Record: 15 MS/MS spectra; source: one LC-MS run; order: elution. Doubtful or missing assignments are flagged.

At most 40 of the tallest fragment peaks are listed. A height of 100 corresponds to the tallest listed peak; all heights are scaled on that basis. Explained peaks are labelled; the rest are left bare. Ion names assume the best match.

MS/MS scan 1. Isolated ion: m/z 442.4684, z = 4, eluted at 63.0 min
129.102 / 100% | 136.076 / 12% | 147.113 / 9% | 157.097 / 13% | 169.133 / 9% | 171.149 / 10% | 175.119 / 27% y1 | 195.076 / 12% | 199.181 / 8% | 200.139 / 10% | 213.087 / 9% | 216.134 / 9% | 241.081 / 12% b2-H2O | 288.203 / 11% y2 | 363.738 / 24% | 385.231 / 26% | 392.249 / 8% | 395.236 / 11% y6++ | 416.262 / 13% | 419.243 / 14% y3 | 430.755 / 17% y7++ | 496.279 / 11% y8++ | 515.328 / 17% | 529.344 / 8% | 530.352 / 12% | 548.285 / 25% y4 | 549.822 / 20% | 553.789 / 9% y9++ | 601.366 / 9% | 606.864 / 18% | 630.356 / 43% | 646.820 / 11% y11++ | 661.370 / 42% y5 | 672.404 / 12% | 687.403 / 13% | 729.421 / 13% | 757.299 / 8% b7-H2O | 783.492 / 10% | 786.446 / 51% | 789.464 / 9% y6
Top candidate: EESKGEDMAKLEMIR with an M+1 precursor, 0.99
PTMs: none | Stretches of unproven order: E1-K4, G5-E6

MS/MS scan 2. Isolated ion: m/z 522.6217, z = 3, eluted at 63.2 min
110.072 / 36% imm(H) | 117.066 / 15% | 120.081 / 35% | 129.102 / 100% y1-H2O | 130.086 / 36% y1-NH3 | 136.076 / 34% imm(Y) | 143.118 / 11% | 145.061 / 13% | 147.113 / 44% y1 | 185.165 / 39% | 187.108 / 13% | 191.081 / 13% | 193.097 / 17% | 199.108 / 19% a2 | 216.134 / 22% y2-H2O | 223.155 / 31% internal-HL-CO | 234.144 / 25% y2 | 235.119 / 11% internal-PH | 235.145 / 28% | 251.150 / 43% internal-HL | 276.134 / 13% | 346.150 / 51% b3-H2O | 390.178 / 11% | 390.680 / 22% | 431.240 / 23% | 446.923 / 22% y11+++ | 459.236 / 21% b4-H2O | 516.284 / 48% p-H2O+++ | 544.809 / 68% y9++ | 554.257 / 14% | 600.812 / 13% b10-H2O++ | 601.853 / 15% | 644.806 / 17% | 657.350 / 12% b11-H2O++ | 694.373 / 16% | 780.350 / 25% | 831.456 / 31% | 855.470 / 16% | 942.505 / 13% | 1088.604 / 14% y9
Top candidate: EPHLPYDRPILSK with an M+1 precursor, 0.90
PTMs: none | Stretches of unproven order: E1-P2, H3-L4, P5-L11

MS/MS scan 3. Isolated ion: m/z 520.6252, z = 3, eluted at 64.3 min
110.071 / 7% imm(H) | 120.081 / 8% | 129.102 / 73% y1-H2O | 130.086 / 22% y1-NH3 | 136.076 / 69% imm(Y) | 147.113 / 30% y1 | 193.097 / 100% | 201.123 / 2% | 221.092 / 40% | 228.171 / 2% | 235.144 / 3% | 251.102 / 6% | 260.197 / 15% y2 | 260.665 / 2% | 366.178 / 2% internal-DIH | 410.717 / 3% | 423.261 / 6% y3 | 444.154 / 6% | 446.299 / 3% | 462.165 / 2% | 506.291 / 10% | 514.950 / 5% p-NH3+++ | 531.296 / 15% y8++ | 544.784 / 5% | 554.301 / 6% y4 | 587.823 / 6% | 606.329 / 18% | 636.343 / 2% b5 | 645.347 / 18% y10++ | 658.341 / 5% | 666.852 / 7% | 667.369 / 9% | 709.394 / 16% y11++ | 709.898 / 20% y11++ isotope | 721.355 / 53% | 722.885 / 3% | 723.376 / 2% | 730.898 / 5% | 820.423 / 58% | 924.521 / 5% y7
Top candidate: (carb)-VKDIHEKIMYIK, 0.85; none of these, 0.15
PTMs: carbamylation on the N-terminus | Stretches of unproven order: D3-I4, E6-I8

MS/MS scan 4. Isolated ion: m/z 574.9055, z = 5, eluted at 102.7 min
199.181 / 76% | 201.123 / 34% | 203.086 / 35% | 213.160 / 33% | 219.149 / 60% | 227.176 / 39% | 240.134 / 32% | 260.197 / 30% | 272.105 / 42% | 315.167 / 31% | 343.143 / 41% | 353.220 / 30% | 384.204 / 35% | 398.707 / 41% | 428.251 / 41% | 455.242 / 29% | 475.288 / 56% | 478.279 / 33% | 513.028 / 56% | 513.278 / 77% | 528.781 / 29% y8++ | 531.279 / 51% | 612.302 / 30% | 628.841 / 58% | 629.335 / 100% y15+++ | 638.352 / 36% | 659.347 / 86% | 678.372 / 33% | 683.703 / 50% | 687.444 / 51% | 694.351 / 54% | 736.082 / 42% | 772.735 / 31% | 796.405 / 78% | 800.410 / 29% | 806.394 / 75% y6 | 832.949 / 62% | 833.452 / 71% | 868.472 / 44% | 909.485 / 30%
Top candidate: ETLPLTSLQPLKEQFSHLPHYAYR with an M+2 precursor, 0.25; ETLPLTSLQ(deam)PLKEQFSHLPHYAYR with an M+1 precursor, 0.05; ETLPLTSLQPLKEQ(deam)FSHLPHYAYR with an M+1 precursor, 0.05; none of these, 0.65
Either deamidation, or the instrument picked a heavier isotope.

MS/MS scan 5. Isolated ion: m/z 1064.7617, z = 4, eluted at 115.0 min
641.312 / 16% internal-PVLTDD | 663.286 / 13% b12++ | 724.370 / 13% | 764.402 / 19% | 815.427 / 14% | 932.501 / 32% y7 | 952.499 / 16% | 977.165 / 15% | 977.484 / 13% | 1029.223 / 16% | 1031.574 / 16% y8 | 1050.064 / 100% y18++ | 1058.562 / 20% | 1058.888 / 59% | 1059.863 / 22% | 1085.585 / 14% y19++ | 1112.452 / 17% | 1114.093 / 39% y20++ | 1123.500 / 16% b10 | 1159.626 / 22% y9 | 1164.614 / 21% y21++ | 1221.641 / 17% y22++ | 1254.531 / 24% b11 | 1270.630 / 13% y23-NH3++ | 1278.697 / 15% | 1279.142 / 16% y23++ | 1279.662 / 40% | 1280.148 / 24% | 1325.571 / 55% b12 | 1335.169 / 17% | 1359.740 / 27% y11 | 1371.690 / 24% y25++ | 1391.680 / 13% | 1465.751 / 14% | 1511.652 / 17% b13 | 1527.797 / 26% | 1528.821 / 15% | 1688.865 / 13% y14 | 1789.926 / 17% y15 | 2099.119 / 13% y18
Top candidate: VNPSQTHNNMMAWGQDNTGAPVLTDDVSLQVFMEHLKK with an M+3 precursor, 0.90
PTMs: none | Stretches of unproven order: V1-M10, G14-Q15, P21-L23, D25-V27, S28-L29, F32-K38

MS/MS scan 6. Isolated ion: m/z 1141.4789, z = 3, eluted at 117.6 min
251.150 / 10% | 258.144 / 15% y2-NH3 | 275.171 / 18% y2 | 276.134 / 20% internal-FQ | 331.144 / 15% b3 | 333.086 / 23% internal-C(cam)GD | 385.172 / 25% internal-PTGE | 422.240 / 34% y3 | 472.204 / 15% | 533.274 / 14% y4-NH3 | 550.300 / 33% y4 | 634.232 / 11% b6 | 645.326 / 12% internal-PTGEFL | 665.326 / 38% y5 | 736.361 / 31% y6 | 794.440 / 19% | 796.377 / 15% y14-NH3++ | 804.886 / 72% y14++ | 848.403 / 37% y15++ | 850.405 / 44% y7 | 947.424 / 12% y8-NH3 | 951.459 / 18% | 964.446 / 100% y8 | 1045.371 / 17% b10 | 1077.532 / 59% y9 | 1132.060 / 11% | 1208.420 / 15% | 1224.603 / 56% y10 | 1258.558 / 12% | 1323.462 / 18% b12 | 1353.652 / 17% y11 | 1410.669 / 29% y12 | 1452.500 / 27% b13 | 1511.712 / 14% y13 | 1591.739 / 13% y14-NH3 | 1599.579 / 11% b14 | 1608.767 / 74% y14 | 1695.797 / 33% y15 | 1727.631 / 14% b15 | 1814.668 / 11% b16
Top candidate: GLC(cam)GDMN(-nh3)GEQYDEFQSPTGEFLNNADQFQK, 0.50; GLC(cam)GDMNGEQ(-nh3)YDEFQSPTGEFLNNADQFQK, 0.20; none of these, 0.30
The site of the modification is ambiguous.

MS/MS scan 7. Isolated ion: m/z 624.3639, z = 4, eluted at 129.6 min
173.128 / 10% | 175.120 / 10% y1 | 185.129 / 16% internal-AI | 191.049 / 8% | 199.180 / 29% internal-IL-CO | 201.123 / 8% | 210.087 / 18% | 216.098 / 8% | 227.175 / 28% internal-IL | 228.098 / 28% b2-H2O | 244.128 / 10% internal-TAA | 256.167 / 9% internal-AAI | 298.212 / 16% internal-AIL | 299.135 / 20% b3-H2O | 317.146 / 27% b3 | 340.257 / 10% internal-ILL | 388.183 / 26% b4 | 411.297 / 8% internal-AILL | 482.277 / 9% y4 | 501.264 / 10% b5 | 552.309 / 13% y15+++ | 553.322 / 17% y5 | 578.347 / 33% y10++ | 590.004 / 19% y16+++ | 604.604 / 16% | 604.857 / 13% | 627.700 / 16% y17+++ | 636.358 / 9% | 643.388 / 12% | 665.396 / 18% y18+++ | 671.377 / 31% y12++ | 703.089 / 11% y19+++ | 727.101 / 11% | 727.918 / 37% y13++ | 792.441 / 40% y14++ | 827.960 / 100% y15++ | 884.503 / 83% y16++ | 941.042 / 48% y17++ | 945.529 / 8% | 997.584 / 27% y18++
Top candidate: (carb)-TTAAILLLAELADRPVHIAHVAR, 0.85; none of these, 0.15
PTMs: carbamylation on the N-terminus | Stretches of unproven order: T1-A3, A12-D13, R14-I18, H20-A22

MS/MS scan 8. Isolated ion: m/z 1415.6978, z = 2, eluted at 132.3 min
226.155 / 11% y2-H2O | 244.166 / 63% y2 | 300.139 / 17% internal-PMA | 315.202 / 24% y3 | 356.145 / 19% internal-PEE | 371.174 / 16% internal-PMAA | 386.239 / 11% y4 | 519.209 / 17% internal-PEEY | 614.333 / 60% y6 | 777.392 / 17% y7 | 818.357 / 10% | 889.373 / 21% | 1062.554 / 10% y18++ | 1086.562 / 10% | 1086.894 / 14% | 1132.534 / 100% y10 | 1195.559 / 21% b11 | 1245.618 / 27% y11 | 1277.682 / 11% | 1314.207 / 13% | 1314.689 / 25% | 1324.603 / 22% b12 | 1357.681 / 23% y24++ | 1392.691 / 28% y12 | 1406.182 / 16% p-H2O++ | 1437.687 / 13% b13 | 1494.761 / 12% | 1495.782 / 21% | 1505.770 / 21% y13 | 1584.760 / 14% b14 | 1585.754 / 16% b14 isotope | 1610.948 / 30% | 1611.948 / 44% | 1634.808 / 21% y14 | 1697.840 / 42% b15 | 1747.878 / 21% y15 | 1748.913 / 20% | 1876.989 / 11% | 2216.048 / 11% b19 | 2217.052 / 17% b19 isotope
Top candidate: DSPYEGGTFKLELFLPEEYPMAAPK with an M+1 precursor, 0.99
PTMs: none | Stretches of unproven order: S2-G7, T8-K10, P16-E18, P20-M21, P24-K25

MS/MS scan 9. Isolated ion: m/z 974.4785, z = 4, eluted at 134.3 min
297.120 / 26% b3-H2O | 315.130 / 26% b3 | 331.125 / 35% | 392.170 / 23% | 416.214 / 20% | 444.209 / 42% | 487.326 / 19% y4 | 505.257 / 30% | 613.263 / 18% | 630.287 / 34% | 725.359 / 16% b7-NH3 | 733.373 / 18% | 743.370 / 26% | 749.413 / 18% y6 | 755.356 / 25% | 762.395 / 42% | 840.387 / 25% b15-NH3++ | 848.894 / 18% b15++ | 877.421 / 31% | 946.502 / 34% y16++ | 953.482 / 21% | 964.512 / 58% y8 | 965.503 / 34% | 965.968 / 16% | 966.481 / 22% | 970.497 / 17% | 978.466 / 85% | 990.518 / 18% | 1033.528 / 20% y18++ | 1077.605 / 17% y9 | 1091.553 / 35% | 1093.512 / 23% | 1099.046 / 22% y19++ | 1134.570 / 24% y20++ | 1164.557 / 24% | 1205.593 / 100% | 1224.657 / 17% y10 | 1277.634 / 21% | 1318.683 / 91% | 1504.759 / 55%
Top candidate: EANLLNSIHDNFEQAMSSPANKEQFLSQFDQIVK with an M+2 precursor, 0.90
PTMs: none | Stretches of unproven order: E1-N3, L4-Q14, P19-Q24, S27-Q28, F29-D30, Q31-K34

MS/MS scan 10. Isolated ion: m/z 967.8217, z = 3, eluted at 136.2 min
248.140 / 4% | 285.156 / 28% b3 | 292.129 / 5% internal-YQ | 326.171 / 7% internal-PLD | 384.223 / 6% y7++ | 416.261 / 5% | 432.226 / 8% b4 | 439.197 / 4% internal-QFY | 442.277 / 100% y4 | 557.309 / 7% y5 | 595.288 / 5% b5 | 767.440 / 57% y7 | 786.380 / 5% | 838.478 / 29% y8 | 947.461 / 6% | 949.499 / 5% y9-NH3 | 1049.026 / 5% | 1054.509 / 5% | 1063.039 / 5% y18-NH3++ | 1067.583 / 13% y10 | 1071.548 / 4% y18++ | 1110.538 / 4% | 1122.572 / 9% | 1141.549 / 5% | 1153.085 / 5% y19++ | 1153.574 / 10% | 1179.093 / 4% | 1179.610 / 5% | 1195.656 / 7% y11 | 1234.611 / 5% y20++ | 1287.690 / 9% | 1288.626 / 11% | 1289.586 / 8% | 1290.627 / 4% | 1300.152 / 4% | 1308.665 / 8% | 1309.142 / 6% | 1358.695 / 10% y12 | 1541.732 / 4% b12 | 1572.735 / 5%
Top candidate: GVQFYYQYLEHLYQTQAPLDPLGR with an M+2 precursor, 0.90
PTMs: none | Stretches of unproven order: G1-Q3, Q7-L12, T15-Q16, P18-L19, P21-R24

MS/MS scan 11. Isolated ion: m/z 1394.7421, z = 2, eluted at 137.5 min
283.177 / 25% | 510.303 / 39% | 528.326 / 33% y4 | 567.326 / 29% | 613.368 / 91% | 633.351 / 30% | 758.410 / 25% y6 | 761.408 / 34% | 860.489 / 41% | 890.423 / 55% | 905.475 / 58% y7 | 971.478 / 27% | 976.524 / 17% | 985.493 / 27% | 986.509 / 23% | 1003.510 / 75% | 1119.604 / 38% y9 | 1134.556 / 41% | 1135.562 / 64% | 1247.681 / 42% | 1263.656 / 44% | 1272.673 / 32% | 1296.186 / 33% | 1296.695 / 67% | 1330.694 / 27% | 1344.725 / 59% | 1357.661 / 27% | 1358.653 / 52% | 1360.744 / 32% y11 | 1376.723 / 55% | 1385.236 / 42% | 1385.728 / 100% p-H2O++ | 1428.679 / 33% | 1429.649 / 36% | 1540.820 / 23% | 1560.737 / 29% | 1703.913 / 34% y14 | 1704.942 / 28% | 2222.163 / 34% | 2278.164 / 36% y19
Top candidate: VPK(cm)QGPC(cam)FLTELIQTIFTEQRPK, 0.35; none of these, 0.65

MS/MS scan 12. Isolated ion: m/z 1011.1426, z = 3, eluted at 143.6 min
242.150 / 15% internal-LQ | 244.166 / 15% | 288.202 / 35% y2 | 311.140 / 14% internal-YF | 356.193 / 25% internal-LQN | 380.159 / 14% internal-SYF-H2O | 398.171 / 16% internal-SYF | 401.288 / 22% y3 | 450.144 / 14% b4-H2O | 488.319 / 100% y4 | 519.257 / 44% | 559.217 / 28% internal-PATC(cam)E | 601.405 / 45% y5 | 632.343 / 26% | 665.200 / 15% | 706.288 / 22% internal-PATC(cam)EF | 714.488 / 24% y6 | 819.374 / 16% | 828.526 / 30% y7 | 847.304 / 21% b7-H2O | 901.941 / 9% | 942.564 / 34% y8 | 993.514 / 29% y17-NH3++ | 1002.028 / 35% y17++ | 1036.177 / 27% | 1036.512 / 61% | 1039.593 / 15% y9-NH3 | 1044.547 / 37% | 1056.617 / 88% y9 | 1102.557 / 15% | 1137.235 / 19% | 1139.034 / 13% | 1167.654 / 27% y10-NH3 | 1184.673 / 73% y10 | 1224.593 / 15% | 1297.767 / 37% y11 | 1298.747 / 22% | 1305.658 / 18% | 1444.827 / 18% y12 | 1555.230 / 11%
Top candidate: GC(cam)SYFYSYPATC(cam)EFLQNNNLLSIIR with an M+1 precursor, 0.99
PTMs: carbamidomethylation on C2 and carbamidomethylation on C12 | Stretches of unproven order: G1-Y8, P9-E13, I24-R25

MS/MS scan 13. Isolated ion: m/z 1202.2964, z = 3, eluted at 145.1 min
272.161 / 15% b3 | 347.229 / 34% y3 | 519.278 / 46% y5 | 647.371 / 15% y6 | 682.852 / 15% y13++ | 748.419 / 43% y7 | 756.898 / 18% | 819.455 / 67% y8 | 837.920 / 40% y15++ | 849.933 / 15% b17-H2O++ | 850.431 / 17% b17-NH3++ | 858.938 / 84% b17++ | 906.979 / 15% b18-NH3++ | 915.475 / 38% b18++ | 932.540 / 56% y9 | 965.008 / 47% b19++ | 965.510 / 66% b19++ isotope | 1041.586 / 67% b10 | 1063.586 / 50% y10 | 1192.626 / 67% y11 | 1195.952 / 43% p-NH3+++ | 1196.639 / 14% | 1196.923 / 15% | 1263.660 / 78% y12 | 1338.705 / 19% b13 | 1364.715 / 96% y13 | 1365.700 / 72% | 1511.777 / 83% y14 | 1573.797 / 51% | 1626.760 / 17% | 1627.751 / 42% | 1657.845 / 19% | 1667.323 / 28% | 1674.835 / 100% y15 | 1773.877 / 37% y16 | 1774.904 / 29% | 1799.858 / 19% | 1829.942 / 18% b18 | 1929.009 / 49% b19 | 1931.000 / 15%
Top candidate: SALWGGSLLRPEATGYGLVYFTAEMLATKGDSLK with an M+2 precursor, 0.99
PTMs: none | Stretches of unproven order: S1-L3, W4-R10, P11-A13, T14-G17, G30-D31, S32-K34

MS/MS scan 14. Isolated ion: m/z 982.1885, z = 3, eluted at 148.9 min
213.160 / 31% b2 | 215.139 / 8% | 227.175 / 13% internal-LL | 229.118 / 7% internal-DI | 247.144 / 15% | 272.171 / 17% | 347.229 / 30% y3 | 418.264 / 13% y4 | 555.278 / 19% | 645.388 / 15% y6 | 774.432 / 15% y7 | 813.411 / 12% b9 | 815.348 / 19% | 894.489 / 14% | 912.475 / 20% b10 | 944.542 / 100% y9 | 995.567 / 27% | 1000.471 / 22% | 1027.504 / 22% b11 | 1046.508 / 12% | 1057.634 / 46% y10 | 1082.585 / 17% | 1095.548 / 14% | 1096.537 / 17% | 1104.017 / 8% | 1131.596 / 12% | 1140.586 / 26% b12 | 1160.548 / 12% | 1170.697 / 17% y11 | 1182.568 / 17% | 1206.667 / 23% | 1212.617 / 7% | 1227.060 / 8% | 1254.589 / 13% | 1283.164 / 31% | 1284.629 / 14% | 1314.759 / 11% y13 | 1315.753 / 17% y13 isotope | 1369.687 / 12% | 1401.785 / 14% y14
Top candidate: IVVGSDNGAVDIWSQSGSLLGLENLASLK with an M+2 precursor, 0.98
PTMs: none | Stretches of unproven order: I1-V2, V3-A9, W13-Q15, G17-S18, G21-L22, N24-L25, S27-K29

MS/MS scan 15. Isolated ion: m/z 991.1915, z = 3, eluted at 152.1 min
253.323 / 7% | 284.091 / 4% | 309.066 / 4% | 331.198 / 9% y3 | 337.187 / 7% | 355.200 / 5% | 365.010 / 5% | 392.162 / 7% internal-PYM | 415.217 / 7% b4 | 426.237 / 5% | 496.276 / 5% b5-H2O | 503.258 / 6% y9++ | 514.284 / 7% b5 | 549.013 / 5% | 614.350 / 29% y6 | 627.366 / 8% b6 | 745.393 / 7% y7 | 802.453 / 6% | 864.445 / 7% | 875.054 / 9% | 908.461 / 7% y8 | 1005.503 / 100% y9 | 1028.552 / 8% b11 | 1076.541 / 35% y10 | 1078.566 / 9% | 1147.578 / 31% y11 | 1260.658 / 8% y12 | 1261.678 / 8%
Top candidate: SVLDVLSSGGLAADPGLSALAAPYMPSVSPK with an M+1 precursor, 0.90
PTMs: none | Stretches of unproven order: S1-D4, S7-L11, A12-A19, P26-V28, S29-K31

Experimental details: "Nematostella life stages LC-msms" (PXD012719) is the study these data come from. Organism: Nematostella vectensis. Protein cleavage by trypsin. MS2 spectra: HCD, acquired on Q Exactive.